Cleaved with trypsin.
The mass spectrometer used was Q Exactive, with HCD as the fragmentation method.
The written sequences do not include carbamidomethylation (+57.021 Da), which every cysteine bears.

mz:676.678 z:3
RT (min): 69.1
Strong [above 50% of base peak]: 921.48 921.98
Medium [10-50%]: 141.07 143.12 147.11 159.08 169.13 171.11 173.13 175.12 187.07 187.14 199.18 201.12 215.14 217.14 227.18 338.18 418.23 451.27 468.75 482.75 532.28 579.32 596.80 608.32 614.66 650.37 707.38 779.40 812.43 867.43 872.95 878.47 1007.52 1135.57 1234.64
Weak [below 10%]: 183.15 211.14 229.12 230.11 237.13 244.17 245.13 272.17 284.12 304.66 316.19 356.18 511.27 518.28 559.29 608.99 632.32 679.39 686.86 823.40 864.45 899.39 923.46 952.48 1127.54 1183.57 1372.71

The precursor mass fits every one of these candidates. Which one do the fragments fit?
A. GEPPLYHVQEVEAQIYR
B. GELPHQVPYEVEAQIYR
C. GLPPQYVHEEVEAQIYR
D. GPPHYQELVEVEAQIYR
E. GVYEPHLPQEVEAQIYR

Answer A: GEPPLYHVQEVEAQIYR. Matched b and y ions stand at 15 for A, 11 for B, 12 for C, 9 for D and 10 for E.

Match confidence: 0.99
Labelled peaks:
mz,ion
175.12,y1
338.18,y2
451.27,y3
579.32,y4
650.37,y5
779.40,y6
878.47,y7
1007.52,y8
1135.57,y9
1234.64,y10
872.95,y14 2+
921.48,y15 2+
614.66,y15 3+
187.07,b2
284.12,b3
511.27,b9 2+
559.29,y9-H2O 2+
864.45,y14-NH3 2+
159.08,a2
608.32,internal-PPLYH
921.98,y15 2+ isotope